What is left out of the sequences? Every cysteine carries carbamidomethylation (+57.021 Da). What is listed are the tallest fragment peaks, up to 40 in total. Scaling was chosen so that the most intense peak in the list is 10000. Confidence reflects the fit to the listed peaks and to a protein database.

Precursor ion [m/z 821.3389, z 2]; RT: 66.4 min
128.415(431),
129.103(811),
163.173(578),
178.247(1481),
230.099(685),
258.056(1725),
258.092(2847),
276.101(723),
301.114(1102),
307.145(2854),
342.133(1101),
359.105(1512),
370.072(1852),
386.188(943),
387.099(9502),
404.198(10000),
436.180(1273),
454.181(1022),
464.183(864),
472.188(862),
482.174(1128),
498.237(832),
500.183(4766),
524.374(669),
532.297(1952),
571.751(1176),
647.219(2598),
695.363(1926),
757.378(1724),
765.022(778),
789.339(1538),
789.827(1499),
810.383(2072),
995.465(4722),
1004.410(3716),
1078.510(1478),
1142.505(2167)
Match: CN(-nh3)ELM(ox)GQDYKPCK (0.75)
Measured neutral mass: 1640.663 Da
Fragment annotation:
128.415(431) "unknown",
129.103(811) "y1-H2O",
163.173(578) "unknown",
178.247(1481) "unknown",
230.099(685) "int(PC-CO)",
258.056(1725) "b2",
258.092(2847) "int(PC)",
276.101(723) "unknown",
301.114(1102) "int(GQD)",
307.145(2854) "y2",
342.133(1101) "unknown",
359.105(1512) "a3",
370.072(1852) "b3-NH3",
386.188(943) "y3-H2O",
387.099(9502) "b3",
404.198(10000) "y3",
436.180(1273) "unknown",
454.181(1022) "unknown",
464.183(864) "int(GQDY)",
472.188(862) "a4",
482.174(1128) "b4-H2O",
498.237(832) "y8²⁺",
500.183(4766) "b4",
524.374(669) "unknown",
532.297(1952) "y4",
571.751(1176) "y9²⁺",
647.219(2598) "b5",
695.363(1926) "y5",
757.378(1724) "unknown",
765.022(778) "unknown",
789.339(1538) "prec-CH4SO²⁺",
789.827(1499) "unknown",
810.383(2072) "y6",
995.465(4722) "y8",
1004.410(3716) "unknown",
1078.510(1478) "y9-CH4SO",
1142.505(2167) "y9"

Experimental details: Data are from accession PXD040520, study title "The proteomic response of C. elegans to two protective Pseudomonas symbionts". The sample material stems from Caenorhabditis elegans. Sample conditions: material: whole body; genotype: wild type; treatment: Escherichia coli OP50 (control); time: 12 h post L4 (young adult); medium: peptone-free medium plates. The digestion used trypsin. The instrument was Orbitrap Fusion Lumos, and the fragmentation method was HCD.